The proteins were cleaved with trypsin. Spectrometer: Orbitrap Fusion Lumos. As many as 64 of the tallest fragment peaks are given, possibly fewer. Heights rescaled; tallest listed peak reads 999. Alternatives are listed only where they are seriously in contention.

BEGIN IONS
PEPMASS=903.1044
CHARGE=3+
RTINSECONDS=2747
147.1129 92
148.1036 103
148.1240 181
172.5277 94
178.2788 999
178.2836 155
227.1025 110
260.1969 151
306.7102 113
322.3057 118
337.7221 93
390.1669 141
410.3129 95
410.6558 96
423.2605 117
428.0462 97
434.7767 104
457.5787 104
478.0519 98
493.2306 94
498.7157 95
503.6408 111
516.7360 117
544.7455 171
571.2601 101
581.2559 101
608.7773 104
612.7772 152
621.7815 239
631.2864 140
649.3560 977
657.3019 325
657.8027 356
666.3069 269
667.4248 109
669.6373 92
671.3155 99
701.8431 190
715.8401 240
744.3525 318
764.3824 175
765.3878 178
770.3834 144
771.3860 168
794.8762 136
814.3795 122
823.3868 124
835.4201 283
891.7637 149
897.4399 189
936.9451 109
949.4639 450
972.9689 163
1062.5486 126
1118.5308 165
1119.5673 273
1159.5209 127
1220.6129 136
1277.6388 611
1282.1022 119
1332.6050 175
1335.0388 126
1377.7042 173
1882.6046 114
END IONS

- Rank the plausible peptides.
  1. QHLYEVNM(ox)GATAVGTGLNADPEYIK - 99%

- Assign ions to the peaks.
  147.1129 is y1, 227.1025 is PE internal, 260.1969 is y2, 390.1669 is PEY internal, 423.2605 is y3, 544.7455 is b9++, 571.2601 is b10-H2O++, 621.7815 is b11-H2O++, 649.3560 is y5, 657.3019 is b12-H2O++, 657.8027 is b12-H2O++ iso1, 666.3069 is b12++, 671.3155 is b5, 715.8401 is b13++, 744.3525 is b14++, 764.3824 is y6, 770.3834 is b6, 794.8762 is b15++, 814.3795 is b16-H2O++, 823.3868 is b16++, 835.4201 is y7, 936.9451 is b18++, 949.4639 is y8, 1062.5486 is y9, 1119.5673 is y10, 1159.5209 is b10, 1220.6129 is y11, 1277.6388 is y12

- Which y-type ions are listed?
  y1, y2, y3, y5, y6, y7, y8, y9, y10, y11 and y12.

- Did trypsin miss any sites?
  No.

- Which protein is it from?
  Aspartate ammonia-lyase (ansB, P26899), residues 223 to 247.

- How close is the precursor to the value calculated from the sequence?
  Using the theoretical m/z of 903.1059, one obtains an error of -1.7 ppm.